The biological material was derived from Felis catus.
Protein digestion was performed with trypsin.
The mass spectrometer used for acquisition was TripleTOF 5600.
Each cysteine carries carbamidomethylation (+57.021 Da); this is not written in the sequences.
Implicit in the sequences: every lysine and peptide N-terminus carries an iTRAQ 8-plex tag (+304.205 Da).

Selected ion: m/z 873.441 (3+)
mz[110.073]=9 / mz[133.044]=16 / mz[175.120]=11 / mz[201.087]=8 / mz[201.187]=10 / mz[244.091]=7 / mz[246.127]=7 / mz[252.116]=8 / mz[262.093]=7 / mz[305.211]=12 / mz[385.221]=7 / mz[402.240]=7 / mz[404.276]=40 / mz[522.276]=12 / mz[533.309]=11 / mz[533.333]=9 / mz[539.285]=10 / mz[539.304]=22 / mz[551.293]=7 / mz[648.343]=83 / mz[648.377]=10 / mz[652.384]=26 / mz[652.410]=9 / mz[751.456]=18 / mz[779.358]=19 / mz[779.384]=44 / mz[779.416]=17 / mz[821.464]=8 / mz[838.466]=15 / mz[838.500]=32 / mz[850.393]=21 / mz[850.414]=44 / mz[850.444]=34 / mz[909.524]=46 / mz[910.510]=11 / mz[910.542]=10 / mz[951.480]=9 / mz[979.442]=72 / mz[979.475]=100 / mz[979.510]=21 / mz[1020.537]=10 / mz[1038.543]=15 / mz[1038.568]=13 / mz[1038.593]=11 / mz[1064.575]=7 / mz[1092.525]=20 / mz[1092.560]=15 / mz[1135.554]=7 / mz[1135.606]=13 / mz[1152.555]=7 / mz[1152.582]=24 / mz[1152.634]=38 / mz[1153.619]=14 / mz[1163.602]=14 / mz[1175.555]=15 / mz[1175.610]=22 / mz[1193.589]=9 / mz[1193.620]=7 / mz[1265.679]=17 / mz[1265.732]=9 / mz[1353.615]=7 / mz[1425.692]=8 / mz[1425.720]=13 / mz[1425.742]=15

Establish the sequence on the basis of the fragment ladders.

The precursor m/z of 873.441 at charge 3+ translates to a neutral mass of 2617.301 Da.

Take water plus a proton (19.018) as the start and read the y series from the C-terminus:
y1 175.120: +156.102 = R
y3 402.240: +227.120 = perhaps A + R, or L/I + N, or Q + V (order unknown)
y4 539.304: +137.064 = H
y5 652.384: +113.080 = L/I
y6 751.456: +99.072 = V
y7 838.500: +87.044 = S
y8 909.524: +71.024 = A
y9 1038.568: +129.044 = E
y11 1265.679: +227.111 = perhaps L/I + N, or Q + V (order unknown)
y12 1425.720: +160.041 = C(+57.02)
Gap between the last y ion and the whole peptide (MH+): 1192.59 = a stretch of undetermined residues

With a proton (1.007) as the starting point, the b ladder from the N-terminus reads:
b1 404.276: +403.269 = V with the terminal +304.21
b2 533.333: +129.057 = E
b3 648.343: +115.010 = D
b4 779.384: +131.041 = M
b5 850.414: +71.030 = A
b6 979.475: +129.061 = E
b7 1092.560: +113.085 = L/I
b8 1193.589: +101.029 = T
b9 1353.615: +160.026 = C(+57.02)

The steps fix VEDMAELTC[gap 227.111]EASVLH[gap 227.120]R, where a mass stands for residues that they leave open. Read L as L or I.

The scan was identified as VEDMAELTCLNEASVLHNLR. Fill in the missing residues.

LN weighs 227.127, for the gap of 227.111.
NL weighs 227.127, for the gap of 227.120.
Its calculated mass is 2617.315 Da, and the precursor gives 2617.301.

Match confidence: 0.99
Peak labels: 175.120 y1 +R, 402.240 y3 +NL, 539.304 y4 +H, 652.384 y5 +L, 751.456 y6 +V, 838.500 y7 +S, 909.524 y8 +A, 1038.568 y9 +E, 1152.634 y10 +N, 1265.679 y11 +L, 1425.720 y12 +C, 404.276 b1 +V, 533.333 b2 +E, 648.343 b3 +D, 779.384 b4 +M, 850.414 b5 +A, 979.475 b6 +E, 1092.560 b7 +L, 1193.589 b8 +T, 1353.615 b9 +C, 385.221 y3-NH3, 522.276 y4-NH3, 821.464 y7-NH3, 1135.606 y10-NH3, 1175.610 b8-H2O, 201.087 int. AE, 244.091 int. NE, 110.073 immonium H, 133.044 immonium C(cam), 305.211 intact tag